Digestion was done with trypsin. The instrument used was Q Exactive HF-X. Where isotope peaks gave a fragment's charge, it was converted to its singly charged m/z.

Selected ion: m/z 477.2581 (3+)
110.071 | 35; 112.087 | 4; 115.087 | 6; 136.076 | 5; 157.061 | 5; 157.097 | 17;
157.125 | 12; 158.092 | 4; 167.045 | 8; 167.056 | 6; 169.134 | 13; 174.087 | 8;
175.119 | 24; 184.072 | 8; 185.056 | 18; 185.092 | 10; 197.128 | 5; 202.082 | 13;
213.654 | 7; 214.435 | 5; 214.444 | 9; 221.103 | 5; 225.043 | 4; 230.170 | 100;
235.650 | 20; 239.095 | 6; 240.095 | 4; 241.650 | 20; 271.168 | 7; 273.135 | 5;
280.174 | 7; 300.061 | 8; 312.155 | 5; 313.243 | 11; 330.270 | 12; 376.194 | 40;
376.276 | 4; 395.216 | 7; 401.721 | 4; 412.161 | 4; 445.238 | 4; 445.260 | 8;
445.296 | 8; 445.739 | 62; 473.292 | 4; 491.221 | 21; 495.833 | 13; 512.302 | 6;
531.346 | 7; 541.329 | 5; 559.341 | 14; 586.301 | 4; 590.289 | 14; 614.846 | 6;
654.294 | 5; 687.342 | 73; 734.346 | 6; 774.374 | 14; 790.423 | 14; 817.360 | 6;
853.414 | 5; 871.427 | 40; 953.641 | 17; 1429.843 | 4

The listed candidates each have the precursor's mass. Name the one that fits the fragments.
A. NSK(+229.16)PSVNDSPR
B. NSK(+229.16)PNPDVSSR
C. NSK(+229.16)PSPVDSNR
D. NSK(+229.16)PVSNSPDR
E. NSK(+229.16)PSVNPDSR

Best fit: C
How many b and y ions match? 8 for A, 7 for B, 11 for C, 7 for D and 8 for E.

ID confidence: secure
Peak assignments: 112.087 immonium R-NH3 | 158.092 y(1)-NH3+ | 174.087 a(2)+ | 175.119 y(1)+ | 184.072 b(2)-H2O+ | 185.056 b(2)-NH3+ | 202.082 b(2)+ | 230.170 cleaved tag | 271.168 b(3)-H2O++ | 280.174 b(3)++ | 312.155 internal PVD | 376.194 y(3)+ | 491.221 y(4)+ | 531.346 a(3)+ | 541.329 b(3)-H2O+ | 559.341 b(3)+ | 590.289 y(5)+ | 614.846 y(9)++ | 687.342 y(6)+ | 774.374 y(7)+ | 853.414 y(8)-H2O+ | 871.427 y(8)+